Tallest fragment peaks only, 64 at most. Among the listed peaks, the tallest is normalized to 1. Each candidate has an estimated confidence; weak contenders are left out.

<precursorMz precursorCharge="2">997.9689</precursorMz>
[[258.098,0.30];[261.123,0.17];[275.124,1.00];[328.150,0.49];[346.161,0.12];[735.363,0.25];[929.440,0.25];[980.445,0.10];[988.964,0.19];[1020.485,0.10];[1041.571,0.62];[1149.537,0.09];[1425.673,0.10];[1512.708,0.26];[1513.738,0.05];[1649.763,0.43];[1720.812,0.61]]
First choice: HHAHSYIEGIDMLANMR - confident, 99%
Modifications: none; Monoisotopic mass: 1993.9251 Da; Precursor error: -0.9 ppm; Species: Pseudomonas putida; Observed mass: 1993.923 Da
Marked peaks: {"y6": 735.363, "y9": 1020.485, "y10": 1149.537, "y12": 1425.673, "y13": 1512.708, "y14": 1649.763, "y15": 1720.812, "y16²⁺": 929.440, "b2": 275.124, "b3": 346.161, "b3-H2O": 328.150, "parent-H2O²⁺": 988.964}

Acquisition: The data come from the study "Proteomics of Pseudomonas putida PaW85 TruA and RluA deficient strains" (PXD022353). Sampled organism(s): Pseudomonas putida KT2440. Conditions of this sample: strain: PaW85 (KT2440 isogenic); material: whole cells; genotype: wild type; medium: M9 glucose + casamino acids; time: mid-log phase. Digested with trypsin. The spectra were recorded on LTQ Orbitrap XL.